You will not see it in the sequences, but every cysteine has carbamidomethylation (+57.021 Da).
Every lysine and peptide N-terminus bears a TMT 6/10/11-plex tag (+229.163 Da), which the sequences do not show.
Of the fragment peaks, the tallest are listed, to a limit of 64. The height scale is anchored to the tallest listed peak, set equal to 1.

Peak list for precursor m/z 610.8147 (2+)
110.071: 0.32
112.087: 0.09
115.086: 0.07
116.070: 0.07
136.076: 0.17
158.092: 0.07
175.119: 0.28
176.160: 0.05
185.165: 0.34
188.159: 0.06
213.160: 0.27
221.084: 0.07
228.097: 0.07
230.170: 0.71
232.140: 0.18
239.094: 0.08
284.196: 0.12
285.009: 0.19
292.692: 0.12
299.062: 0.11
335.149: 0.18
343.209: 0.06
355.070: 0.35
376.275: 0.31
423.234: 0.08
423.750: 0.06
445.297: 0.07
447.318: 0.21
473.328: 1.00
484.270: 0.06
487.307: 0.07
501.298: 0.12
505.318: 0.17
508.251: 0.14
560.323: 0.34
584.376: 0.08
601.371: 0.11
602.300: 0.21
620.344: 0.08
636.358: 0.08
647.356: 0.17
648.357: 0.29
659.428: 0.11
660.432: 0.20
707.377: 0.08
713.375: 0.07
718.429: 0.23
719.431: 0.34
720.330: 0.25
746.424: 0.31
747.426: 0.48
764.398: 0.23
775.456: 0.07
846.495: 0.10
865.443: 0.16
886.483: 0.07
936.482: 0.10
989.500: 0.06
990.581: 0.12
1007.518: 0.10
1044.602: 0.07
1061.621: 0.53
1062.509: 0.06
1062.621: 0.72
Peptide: RDPDFEGR - 90%
PTMs: only the fixed ones; Theoretical neutral mass: 1219.6148 Da; Precursor error: +0.0 ppm; Intensity explained: 18%; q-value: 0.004; Protein's organism: Mus musculus; Precursor neutral mass: 1219.615 Da; Order taken from the database: R1-D2, P3-D4, F5-E6
Fragment matches: 112.09 (Imm-R-NH3) | 158.09 (y1-NH3) | 175.12 (y1) | 230.17 (tag ion) | 232.14 (y2) | 484.27 (b2-NH3) | 501.30 (b2) | 508.25 (y4) | 602.30 (parent-NH3²⁺) | 713.38 (b4) | 720.33 (y6)

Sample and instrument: The sample material stems from Mus musculus. Digestion enzyme: trypsin. The instrument in this experiment was Orbitrap Exploris 240; ions were fragmented by HCD.